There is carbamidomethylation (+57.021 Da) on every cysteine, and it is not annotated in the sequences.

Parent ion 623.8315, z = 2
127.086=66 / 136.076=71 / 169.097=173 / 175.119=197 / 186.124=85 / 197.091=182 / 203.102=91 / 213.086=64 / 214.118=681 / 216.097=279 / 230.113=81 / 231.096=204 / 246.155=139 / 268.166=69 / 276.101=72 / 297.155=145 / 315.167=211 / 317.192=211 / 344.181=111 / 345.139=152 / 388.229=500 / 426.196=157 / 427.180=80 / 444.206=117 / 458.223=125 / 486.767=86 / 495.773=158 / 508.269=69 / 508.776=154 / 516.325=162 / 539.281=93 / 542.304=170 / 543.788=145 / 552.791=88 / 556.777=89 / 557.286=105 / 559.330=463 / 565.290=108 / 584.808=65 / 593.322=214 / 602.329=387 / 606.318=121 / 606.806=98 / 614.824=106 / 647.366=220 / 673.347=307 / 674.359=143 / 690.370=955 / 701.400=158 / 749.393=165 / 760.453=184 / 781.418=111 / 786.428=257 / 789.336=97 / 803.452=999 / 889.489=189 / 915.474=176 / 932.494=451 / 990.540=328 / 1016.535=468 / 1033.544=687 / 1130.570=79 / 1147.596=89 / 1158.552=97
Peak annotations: 175.12: y(1); 246.16: y(2); 317.19: y(3); 388.23: y(4); 559.33: y(5); 690.37: y(6); 803.45: y(7); 932.49: y(8); 1033.54: y(9); 1147.60: y(10); 214.12: b(2); 315.17: b(3); 444.21: b(4); 557.29: b(5); 542.30: y(5)-NH3; 673.35: y(6)-NH3; 786.43: y(7)-NH3; 915.47: y(8)-NH3; 508.27: y(9)-H2O++; 1130.57: y(10)-NH3; 565.29: y(10)-H2O++; 197.09: b(2)-NH3; 297.16: b(3)-H2O; 426.20: b(4)-H2O; 427.18: b(4)-NH3; 539.28: b(5)-H2O; 186.12: a(2); 614.82: precursor-H2O++; 203.10: internal TE-CO; 213.09: internal TE-H2O; 216.10: internal NT; 231.10: internal TE; 344.18: internal TEL; 345.14: internal NTE; 458.22: internal NTEL
Candidate: VNTELMK[Carbamyl]AAAR (prob. 90%)
Elemental formula: C51H91N17O17S | Backbone bonds with an ion: 10 of 10 | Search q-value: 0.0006 | Order not fixed by the main ion series: none

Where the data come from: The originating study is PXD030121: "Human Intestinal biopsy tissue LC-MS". Sample organism: Homo sapiens. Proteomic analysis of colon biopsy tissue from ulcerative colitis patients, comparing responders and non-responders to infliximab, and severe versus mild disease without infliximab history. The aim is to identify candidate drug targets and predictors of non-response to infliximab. Peptides were generated by digestion with trypsin. MS/MS on Orbitrap Exploris 480, fragmentation by HCD.